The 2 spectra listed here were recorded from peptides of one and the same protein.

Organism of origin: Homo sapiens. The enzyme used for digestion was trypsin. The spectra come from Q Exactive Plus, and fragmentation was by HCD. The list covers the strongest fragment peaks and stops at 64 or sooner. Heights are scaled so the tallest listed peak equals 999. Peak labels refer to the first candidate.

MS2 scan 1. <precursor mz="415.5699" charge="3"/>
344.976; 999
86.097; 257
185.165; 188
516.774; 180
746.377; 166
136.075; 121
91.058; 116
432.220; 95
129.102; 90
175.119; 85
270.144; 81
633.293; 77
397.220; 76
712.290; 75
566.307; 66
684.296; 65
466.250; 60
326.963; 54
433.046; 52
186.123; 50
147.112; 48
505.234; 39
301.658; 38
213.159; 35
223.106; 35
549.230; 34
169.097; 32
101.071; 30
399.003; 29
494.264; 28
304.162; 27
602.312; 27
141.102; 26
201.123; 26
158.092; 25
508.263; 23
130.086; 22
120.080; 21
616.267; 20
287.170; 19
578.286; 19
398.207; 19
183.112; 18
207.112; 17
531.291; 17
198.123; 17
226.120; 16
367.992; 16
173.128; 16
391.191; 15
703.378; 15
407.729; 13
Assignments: y1 (175.119) | y2 (304.162) | y3 (391.191) | y4 (505.234) | y5 (633.293) | y6 (746.377) | y7^2 (466.250) | y8^2 (516.774) | y9^2 (566.307) | b2 (213.159) | y1-NH3 (158.092) | y5-NH3 (616.267) | y8-NH3^2 (508.263) | a2 (185.165) | imm(L/I) (86.097) | imm(Q) (101.071)
Possible identities:
* LVTK(cam)LQNSER [90%]

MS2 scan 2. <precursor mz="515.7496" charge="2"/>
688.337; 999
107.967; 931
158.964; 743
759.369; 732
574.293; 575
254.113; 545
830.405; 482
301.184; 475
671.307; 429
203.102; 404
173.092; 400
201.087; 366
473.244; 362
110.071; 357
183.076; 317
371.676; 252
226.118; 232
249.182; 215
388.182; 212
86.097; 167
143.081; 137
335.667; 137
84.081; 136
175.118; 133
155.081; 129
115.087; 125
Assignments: y2 (203.102) | y4 (473.244) | y5 (574.293) | y6 (688.337) | y7 (759.369) | y8 (830.405) | b2 (201.087) | y6-NH3 (671.307) | y6-H2O^2 (335.667) | y7-NH3^2 (371.676) | b2-H2O (183.076) | b3-H2O (254.113) | a2 (173.092) | internal AA-CO (115.087) | internal AA (143.081)
Possible identities:
* EAAANTNRPS [99%]

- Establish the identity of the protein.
  Nuclear protein 1 (NUPR1, O60356).

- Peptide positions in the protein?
  EAAANTNRPS (49-58), LVTKLQNSER (66-75).

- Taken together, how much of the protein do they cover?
  The peptides cover 20 of the 82 residues, i.e. 24%.